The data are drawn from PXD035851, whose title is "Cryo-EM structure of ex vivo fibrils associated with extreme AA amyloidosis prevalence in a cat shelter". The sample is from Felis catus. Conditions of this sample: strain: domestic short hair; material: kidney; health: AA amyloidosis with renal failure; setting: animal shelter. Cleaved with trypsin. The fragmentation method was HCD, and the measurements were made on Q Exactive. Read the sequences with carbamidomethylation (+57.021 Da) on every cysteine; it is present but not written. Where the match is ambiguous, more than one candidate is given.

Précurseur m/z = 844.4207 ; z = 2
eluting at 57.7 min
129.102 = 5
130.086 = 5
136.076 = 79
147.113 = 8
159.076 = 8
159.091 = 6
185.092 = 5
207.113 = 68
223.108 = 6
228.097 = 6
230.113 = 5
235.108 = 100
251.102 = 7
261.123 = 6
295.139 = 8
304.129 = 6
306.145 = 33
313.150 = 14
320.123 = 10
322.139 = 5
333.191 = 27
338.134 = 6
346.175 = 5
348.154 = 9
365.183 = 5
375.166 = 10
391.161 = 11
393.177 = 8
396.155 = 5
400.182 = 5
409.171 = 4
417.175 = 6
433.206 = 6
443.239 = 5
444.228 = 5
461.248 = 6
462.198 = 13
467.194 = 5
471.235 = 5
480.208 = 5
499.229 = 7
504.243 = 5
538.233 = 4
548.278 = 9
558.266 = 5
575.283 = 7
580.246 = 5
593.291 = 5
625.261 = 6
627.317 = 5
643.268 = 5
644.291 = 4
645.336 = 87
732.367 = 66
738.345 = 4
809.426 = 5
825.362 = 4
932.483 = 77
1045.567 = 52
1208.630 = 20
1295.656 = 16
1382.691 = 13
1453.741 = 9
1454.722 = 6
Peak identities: 147.113: y1, 333.191: y2, 461.248: y3, 548.278: y4, 645.336: y5, 732.367: y6, 932.483: y8, 1045.567: y9, 1208.630: y10, 1295.656: y11, 1382.691: y12, 1453.741: y13, 235.108: b2, 306.145: b3, 393.177: b4, 480.208: b5, 643.268: b6, 129.102: y1-H2O, 130.086: y1-NH3, 443.239: y3-H2O, 444.228: y3-NH3, 375.166: b4-H2O, 462.198: b5-H2O, 625.261: b6-H2O, 738.345: b7-H2O, 207.113: a2, 365.183: a4, 159.076: AS internal, 185.092: SP internal, 223.108: SY-CO internal, 230.113: AAS internal, 251.102: SY internal, 295.139: PSQ-H2O internal, 313.150: PSQ internal, 320.123: SSY-H2O internal, 338.134: SSY internal, 400.182: SPSQ internal, 409.171: ASSY internal, 499.229: PSQW internal, 136.076: imm Y, 159.091: imm W
Peptide: YAASSYLSLSPSQWK
Conf.: very high
Formula: C78H114N18O24 | Matched intensity: 87% | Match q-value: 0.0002 | Protein's organism: Felis catus | Neutral mass: 1686.827 Da | Order not fixed by the main ion series: Y1-A2, S8-L9